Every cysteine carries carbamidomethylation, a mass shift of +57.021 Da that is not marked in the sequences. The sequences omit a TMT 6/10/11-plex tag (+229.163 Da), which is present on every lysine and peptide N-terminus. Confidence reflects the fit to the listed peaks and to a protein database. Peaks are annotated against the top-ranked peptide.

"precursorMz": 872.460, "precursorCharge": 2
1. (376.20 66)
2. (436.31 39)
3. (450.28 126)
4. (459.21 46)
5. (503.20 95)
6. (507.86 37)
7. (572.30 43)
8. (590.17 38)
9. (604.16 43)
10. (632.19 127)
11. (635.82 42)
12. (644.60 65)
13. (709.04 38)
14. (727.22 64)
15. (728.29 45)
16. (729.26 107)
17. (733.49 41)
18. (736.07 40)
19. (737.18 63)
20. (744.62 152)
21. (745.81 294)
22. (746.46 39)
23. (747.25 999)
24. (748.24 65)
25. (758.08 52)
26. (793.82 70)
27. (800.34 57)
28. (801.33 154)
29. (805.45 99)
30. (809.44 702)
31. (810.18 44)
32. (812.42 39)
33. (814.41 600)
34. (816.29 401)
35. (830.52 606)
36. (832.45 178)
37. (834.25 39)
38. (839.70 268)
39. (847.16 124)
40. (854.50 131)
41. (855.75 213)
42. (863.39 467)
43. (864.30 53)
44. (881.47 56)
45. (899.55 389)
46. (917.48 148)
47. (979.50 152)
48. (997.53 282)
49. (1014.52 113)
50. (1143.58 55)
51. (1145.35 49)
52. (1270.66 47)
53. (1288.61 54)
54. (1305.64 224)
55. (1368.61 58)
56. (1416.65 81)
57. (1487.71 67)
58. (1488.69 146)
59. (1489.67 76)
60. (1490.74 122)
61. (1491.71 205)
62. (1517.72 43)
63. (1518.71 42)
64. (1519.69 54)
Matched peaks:
ion	m/z
y1	376.20
y4-H3PO4^2	450.28
b3	503.20
y5-H3PO4^2	507.86
y6-H3PO4^2	572.30
a4	604.16
b4	632.19
b8-H3PO4^2	635.82
b5-H2O or y8^2	729.26
y2	733.49
b5	747.25
b5 13C	748.24
y3-H2O	812.42
b6-H3PO4	816.29
y3	830.52
precursor-H2O^2	863.39
y4-H3PO4	899.55
y4-H2O	979.50
y4	997.53
y5-H3PO4	1014.52
y6-H3PO4	1143.58
b8-H3PO4	1270.66
b8	1368.61
Best hit: GSEEDS(+79.97)PKK (99%)
Source protein: 17S U2 SnRNP complex component HTATSF1 (HTATSF1, O43719)
Position in protein: 493-501
Order not shown by the fragments: G1-E3

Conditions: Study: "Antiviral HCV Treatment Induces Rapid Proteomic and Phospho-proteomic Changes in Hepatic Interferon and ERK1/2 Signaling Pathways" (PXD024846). The biological source of the sample is Homo sapiens. Conditions of this sample: material: liver biopsy; clinical group: chronic hepatitis C virus infection; treatment: before and after direct-acting antiviral therapy mixed in TMT plex. The mass spectrometer used for acquisition was Orbitrap Fusion. Low-resolution MS/MS; allow 0.5 m/z on fragment masses.